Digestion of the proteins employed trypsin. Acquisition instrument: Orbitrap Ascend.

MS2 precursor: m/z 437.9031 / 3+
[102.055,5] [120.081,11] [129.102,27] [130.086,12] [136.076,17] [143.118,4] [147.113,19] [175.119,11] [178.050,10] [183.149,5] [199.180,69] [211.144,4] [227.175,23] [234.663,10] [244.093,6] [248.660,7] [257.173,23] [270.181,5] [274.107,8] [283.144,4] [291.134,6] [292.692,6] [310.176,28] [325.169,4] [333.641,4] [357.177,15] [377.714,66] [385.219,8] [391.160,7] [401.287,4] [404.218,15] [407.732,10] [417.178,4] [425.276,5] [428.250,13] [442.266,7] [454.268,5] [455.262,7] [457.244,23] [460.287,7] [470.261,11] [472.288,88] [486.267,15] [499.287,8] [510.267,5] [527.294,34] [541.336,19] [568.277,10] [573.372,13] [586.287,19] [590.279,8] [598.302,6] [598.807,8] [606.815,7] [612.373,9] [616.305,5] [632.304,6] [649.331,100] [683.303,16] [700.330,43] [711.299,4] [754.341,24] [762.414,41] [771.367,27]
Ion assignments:
  147.113 y1
  310.176 y2
  457.244 y3
  586.287 y4
  700.330 y5
  771.367 y6
  606.815 y10^2+
  428.250 b4
  541.336 b5
  612.373 b6
  129.102 y1-18
  130.086 y1-17
  568.277 y4-18
  683.303 y5-17
  754.341 y6-17
  598.302 y10-17^2+
  211.144 b2-17
  391.160 internal NEF
  442.266 internal KEAL
  102.055 imm. E
  120.081 imm. F
  136.076 imm. Y
  598.807 y10-17^2+ 13C
Candidates, best first:
#1 VKEALANEFYK, 99%
Formula: C61H94N14O18 | Monoisotopic mass: 1310.6871 Da | Precursor error: +0.3 ppm | Matched intensity: 34% | Bonds covered: 8 of 10 | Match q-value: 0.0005 | Precursor neutral mass: 1310.687 Da